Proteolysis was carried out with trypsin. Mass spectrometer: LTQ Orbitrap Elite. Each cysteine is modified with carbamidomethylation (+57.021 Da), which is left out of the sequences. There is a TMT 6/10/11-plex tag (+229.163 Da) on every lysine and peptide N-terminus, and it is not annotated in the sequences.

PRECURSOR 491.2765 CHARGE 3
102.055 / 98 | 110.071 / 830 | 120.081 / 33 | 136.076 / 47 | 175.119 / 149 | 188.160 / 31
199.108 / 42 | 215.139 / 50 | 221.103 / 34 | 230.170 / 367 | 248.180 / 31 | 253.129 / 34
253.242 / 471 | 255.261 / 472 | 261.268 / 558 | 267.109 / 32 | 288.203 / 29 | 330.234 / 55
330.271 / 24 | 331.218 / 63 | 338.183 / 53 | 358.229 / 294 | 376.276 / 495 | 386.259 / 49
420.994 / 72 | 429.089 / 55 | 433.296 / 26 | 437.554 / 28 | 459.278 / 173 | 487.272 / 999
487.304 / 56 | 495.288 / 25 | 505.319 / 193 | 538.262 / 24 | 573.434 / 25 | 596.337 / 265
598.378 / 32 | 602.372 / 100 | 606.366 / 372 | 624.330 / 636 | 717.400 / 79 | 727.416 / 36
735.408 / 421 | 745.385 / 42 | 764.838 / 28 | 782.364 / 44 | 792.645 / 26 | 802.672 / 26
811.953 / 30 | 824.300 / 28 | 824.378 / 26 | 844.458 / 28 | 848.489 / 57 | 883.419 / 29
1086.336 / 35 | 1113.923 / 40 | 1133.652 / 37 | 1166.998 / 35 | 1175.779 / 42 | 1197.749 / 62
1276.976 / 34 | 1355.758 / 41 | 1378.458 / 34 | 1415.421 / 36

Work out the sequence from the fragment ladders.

At charge 3+, a precursor m/z of 491.2765 gives a neutral mass of 1470.808 Da.

y series read C-terminus first; origin at water plus a proton (19.018):
y1 376.276: +357.258 = K(+229.16)
y2 505.319: +129.043 = E
y3 606.366: +101.047 = T
y4 735.408: +129.042 = E
y5 848.489: +113.081 = L/I
How far from the last y ion to MH+? 623.33 = an unassigned stretch

b ions in order from the N-terminus, measured from a proton (1.007):
b1 358.229: +357.222 = Q with the terminal +229.16
b2 487.272: +129.043 = E
b3 624.330: +137.058 = H

The match is QEHLETEK (calculated mass 1470.808 Da). The ladders do not distinguish L from I.

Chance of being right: 99%
Annotation:
imm(E)	102.055
imm(H)	110.071
whole tag	230.170
int. EH	267.109
a1	330.234
b1	358.229
y1	376.276
a2	459.278
b2	487.272
y2-H2O	487.304
y2	505.319
a3	596.337
y3	606.366
b3	624.330
y4-H2O	717.400
y4	735.408
y5	848.489